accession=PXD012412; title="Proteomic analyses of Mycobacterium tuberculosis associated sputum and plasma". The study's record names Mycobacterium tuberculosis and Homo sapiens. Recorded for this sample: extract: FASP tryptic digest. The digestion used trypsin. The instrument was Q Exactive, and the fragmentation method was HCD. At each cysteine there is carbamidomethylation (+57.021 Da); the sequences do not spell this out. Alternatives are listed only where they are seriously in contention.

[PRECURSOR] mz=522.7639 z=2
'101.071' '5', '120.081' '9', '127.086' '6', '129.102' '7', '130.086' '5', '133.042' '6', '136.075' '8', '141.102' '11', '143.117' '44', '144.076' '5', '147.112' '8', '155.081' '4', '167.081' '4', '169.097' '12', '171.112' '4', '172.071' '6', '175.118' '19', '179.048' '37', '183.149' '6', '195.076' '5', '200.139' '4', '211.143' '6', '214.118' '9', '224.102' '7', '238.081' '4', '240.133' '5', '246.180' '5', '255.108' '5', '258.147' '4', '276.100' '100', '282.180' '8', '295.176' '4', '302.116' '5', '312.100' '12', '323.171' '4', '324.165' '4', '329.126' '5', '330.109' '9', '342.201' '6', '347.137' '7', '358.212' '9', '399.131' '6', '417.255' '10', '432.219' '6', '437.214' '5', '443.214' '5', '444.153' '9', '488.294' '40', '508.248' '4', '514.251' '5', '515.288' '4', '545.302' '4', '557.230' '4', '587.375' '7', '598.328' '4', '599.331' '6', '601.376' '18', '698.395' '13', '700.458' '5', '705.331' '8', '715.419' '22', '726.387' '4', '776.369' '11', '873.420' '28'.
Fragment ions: none
Assignment: unassigned
Neutral mass: 1043.513 Da